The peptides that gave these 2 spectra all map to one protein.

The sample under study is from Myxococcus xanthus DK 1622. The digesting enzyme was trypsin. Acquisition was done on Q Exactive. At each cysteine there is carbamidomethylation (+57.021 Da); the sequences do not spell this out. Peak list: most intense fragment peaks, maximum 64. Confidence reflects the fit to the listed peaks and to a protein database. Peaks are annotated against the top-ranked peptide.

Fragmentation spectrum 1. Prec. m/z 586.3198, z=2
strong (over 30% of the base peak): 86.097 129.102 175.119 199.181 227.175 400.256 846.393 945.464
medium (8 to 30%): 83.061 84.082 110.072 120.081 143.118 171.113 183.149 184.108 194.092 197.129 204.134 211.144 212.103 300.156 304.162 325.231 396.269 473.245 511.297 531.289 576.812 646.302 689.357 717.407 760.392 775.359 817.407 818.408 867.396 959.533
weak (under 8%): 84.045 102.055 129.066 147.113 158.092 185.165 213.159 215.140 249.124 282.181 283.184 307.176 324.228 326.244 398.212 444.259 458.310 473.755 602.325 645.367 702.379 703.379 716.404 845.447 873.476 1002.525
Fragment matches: 175.12 y1 +R | 444.26 y4 +PTA | 531.29 y5 +S | 775.36 y7 +ED | 846.39 y8 +A | 945.46 y9 +V | 227.18 b2 +IL | 326.24 b3 +V | 158.09 y1-NH3 | 199.18 a2 | 84.05 immonium E-H2O | 86.10 immonium L/I | 102.06 immonium E
Match: ILVAEDSPTAR [firm]
Probable second peptide in the scan: AVEIASSGSVPR (2+), giving 171.11 b2 | 300.16 b3 | 602.33 y6 | 689.36 y7 | 760.39 y8 | 873.48 y9 | 1002.53 y10

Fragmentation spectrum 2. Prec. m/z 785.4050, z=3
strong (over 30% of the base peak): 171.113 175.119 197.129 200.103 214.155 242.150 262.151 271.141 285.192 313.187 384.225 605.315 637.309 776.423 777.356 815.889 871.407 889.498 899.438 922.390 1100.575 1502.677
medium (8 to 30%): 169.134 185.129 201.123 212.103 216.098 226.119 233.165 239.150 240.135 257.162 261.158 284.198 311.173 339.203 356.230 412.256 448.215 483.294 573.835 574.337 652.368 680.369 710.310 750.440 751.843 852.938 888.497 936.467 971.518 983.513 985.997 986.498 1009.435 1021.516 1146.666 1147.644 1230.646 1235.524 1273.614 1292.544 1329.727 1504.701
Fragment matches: 175.12 y1 +R | 262.15 y2 +S | 448.22 y4 +AD | 710.31 y6 +FD | 922.39 y8 +PD | 1235.52 y11 +PES | 1292.54 y12 +G | 1502.68 y14 +PL | 751.84 y14 2+ | 815.89 y15 2+ +K | 936.47 y17 2+ +LQ | 986.00 y18 2+ +V | 1021.52 y19 2+ +A | 200.10 b3 +AGA | 313.19 b4 +L | 384.23 b5 +A | 483.29 b6 +V | 216.10 y4-NH3 2+ | 871.41 y16-NH3 2+ | 285.19 a4 | 356.23 a5 | 242.15 int. GAL | 284.20 int. LAV | 412.26 int. AVLQ | 986.50 y18 2+ isotope
Match: AGALAVLQKPLGPESPDFDADSR [firm]

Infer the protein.
Protein-glutamate methylesterase/protein-glutamine glutaminase 4 (cheB4, Q1CX06).

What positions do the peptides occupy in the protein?
ILVAEDSPTAR (8-18), AGALAVLQKPLGPESPDFDADSR (101-123).

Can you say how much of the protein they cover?
34/353 residues (10%).